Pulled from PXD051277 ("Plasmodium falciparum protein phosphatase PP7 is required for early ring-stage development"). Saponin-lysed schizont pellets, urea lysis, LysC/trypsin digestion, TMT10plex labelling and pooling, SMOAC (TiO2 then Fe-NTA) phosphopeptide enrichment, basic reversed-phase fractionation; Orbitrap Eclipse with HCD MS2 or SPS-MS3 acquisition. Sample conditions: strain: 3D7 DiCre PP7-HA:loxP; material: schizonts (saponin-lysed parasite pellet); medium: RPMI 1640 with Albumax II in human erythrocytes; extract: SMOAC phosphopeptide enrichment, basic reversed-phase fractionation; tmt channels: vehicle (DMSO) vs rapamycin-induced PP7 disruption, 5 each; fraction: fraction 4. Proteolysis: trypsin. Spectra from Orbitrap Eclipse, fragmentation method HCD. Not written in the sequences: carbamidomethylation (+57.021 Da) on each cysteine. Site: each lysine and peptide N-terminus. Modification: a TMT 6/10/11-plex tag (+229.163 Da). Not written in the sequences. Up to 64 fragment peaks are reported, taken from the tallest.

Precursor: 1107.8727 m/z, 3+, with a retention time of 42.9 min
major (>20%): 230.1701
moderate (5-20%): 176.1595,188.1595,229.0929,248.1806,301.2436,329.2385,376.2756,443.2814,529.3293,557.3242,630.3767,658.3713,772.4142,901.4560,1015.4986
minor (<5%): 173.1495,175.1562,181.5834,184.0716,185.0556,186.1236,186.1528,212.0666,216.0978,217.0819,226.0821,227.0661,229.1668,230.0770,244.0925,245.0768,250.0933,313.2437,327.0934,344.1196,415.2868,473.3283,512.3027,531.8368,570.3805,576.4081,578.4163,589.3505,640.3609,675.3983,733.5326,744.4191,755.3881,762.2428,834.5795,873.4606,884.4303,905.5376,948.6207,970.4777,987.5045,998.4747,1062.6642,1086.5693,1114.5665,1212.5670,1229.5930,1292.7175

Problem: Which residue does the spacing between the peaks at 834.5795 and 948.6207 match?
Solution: The gap equals 114.0412 and corresponds to asparagine (N), which has a residue mass of 114.0429.

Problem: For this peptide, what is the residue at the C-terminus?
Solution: K, lysine.

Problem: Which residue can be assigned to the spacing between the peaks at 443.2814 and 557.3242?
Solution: For a gap of 114.0428, the match is asparagine (N), with residue mass 114.0429.

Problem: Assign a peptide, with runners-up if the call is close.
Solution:
1) VNNTNENVDEDNNDNVDDNNTKK [99%]

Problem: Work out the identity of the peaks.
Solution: [(216.10, "internal-NT"), (217.08, "internal-DE-CO"), (226.08, "internal-NE-H2O"), (227.07, "internal-DE-H2O"), (229.09, "internal-NN"), (230.08, "internal-DN"), (230.17, "cleaved tag"), (244.09, "internal-NE"), (245.08, "internal-DE"), (301.24, "a1"), (329.24, "b1"), (344.12, "internal-DNN"), (376.28, "y1"), (415.29, "a2"), (443.28, "b2"), (529.33, "a3"), (531.84, "y5++"), (557.32, "b3"), (589.35, "y6++"), (630.38, "a4"), (640.36, "b4-H2O"), (658.37, "b4"), (733.53, "y2"), (744.42, "y9-H2O++"), (755.39, "b5-NH3"), (772.41, "b5"), (834.58, "y3"), (873.46, "a6"), (884.43, "b6-NH3"), (901.46, "b6"), (948.62, "y4"), (987.50, "a7"), (998.47, "b7-NH3"), (1015.50, "b7"), (1062.66, "y5"), (1086.57, "a8"), (1114.57, "b8"), (1212.57, "b9-NH3"), (1229.59, "b9"), (1292.72, "y7")]

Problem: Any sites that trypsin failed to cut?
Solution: The missed-cleavage count is 1, with no cut after K22.